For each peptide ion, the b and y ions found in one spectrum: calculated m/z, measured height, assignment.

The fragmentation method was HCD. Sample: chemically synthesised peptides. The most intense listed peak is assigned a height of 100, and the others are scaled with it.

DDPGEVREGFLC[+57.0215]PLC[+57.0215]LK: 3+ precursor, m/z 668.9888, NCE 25
147.113	10	y1
231.061	30	b2
315.686	5	y5++
395.701	10	y6++
452.243	5	y7++
514.178	5	b5
551.744	5	b10++
608.286	5	b11++
630.364	55	y5
688.301	10	b12++
696.860	5	y11++
746.394	25	y12++
790.395	25	y6
810.915	15	y13++
839.426	40	y14++
887.953	100	y15++
903.479	5	y7
1102.480	5	b10

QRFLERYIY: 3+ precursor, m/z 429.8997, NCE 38
182.081	33	y1
285.167	11	b2
295.165	2	y2
415.735	100	b6++
432.235	7	b3
497.267	20	b7++
545.319	7	b4
553.809	2	b8++
580.317	4	y8++
614.330	5	y4
674.362	17	b5
743.372	8	y5
856.456	2	y6
1003.525	2	y7

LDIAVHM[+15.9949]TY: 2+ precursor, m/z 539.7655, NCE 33
182.081	55	y1
229.118	100	b2
283.129	9	y2
342.202	24	b3
413.239	4	b4
425.710	7	y7++
430.164	18	y3
567.223	83	y4
649.367	7	b6
666.292	35	y5
737.329	69	y6
796.402	3	b7
850.413	43	y7
897.450	7	b8
965.440	37	y8